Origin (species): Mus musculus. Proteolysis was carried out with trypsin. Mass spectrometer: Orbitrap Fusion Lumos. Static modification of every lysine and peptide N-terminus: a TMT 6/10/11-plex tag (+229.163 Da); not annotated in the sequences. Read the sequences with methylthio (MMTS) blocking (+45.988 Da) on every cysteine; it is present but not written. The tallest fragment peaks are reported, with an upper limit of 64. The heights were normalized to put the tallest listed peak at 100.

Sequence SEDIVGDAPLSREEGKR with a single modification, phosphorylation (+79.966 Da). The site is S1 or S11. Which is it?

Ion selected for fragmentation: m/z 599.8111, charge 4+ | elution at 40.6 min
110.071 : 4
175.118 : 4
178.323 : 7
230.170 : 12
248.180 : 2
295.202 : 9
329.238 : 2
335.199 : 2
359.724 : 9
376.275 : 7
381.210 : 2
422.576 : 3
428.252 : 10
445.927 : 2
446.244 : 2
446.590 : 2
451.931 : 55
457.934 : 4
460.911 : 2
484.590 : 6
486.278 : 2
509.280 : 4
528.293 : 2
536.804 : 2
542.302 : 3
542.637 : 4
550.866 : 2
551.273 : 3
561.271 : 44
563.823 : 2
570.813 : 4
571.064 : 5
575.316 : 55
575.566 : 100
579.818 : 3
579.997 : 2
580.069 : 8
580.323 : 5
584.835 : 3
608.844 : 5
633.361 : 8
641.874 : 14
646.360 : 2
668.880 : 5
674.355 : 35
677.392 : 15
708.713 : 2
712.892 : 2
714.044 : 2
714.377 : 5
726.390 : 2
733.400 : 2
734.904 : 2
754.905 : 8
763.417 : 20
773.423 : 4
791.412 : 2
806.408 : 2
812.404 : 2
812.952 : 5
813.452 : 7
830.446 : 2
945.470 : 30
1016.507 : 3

So it is S11: SEDIVGDAPLS[Phospho]REEGKR. For b3 at 561.271, b4 at 674.355 and b7 at 945.470, S11 gives a match and placement on S1 gives none.

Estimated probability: 99%
Annotated peaks:
m/z 175.118: y1
m/z 295.202: y3++
m/z 359.724: y4++
m/z 335.199: y6+++
m/z 460.911: y9+++
m/z 484.590: y10+++
m/z 812.404: y12++
m/z 446.244: b2
m/z 561.271: b3
m/z 674.355: b4
m/z 773.423: b5
m/z 830.446: b6
m/z 945.470: b7
m/z 1016.507: b8
m/z 536.804: y7-H3PO4++
m/z 641.874: y9-H3PO4++
m/z 677.392: y10-H3PO4++
m/z 734.904: y11-H3PO4++
m/z 763.417: y12-H3PO4++
m/z 812.952: y13-H3PO4++
m/z 646.360: a4
m/z 575.316: p-H3PO4++++
m/z 230.170: tag ion
m/z 575.566: p-H3PO4++++ M+1
m/z 813.452: y13-H3PO4++ M+1